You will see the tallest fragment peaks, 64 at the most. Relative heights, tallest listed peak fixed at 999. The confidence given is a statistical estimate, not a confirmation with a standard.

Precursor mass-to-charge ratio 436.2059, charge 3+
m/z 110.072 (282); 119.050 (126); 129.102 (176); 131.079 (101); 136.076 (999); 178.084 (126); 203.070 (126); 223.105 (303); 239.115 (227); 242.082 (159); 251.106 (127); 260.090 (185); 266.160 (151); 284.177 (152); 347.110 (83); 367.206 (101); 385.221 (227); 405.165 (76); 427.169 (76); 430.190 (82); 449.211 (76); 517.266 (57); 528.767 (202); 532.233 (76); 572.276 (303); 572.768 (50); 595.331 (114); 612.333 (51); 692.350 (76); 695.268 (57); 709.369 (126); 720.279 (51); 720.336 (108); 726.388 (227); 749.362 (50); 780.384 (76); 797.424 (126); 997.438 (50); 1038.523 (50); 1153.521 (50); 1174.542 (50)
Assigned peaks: 284.177 y2; 385.221 y3; 726.388 y6; 797.424 y7; 528.767 y10++; 572.276 y11++; 251.106 b2; 695.268 b7; 129.102 y1-H2O; 367.206 y3-H2O; 595.331 y5-NH3; 709.369 y6-NH3; 1038.523 y10-H2O; 223.105 a2; 203.070 int SD; 239.115 int TH; 260.090 int SDG; 110.072 immonium H; 136.076 immonium Y
Possible peptides:
  YSDGSANNLTHK	high
Mods: none | Error: +0.7 ppm | Matched intensity: 70% | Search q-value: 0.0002 | Source protein: Ribonucleoside-diphosphate reductase 1 subunit alpha (nrdA, P00452) | Order not fixed by the main ion series: D3-S5, N8-L9, H11-K12

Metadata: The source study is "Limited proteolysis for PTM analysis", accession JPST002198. Proteins were subjected to digestion with trypsin. The measurements were made on TripleTOF 5600.